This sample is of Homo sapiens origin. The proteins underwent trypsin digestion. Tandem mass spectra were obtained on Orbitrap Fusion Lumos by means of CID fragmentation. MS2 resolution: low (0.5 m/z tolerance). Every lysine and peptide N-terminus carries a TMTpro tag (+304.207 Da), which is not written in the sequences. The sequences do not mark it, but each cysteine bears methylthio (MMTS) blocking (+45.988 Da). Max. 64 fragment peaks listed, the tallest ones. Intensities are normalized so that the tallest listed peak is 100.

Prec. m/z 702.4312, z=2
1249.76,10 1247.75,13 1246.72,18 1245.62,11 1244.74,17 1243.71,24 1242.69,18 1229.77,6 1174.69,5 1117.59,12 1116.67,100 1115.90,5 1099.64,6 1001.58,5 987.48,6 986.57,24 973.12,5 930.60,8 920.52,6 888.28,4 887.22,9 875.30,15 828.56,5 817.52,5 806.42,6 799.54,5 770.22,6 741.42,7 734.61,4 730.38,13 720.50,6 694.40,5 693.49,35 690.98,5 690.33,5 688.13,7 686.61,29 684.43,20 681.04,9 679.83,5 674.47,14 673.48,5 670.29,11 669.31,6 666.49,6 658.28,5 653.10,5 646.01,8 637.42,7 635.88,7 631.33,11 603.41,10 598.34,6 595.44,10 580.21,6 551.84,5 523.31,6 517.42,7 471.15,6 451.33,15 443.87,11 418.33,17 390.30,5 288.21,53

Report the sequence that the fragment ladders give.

The neutral mass of the precursor (m/z 702.4312, 2+) is 1402.848 Da.

y series, C-terminal residue first, counted from water plus a proton (19.018):
y2 288.21: +269.19 = possibly L/I + R
y? 674.47: +386.26 = a stretch that the mass alone does not identify
y? 986.57: +312.10 = possibly C(+45.99) + Y, or R + R
How far from the last y ion to MH+? 417.29 = L/I with the terminal +304.21

We read the b series from the N-terminus, starting from a proton (1.007):
b1 418.33: +417.32 = L/I with the terminal +304.21
b2 517.42: +99.09 = V
b3 631.33: +113.91 = N
b4 730.38: +99.05 = V
b5 817.52: +87.14 = S
b6 930.60: +113.08 = L/I
b7 1001.58: +70.98 = A
b8 1116.67: +115.09 = D
b9 1229.77: +113.10 = L/I
Between the last b ion and the whole peptide (MH+ - H2O): 156.07 = R

Result: IVNVSLADLR, 1402.847 Da (calculated). These steps cannot tell L from I.

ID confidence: very strong
Matched peaks: y2 = 288.21; a1 = 390.30; b1 = 418.33; b2 = 517.42; a3 = 603.41; b3 = 631.33; y6 = 674.47; precursor-H2O++ = 693.49; b4 = 730.38; b5-H2O = 799.54; b5 = 817.52; b6 = 930.60; y9 = 986.57; y9 iso1 = 987.48; b7 = 1001.58; b8-NH3 = 1099.64; b8 = 1116.67; b8 iso1 = 1117.59; b9 = 1229.77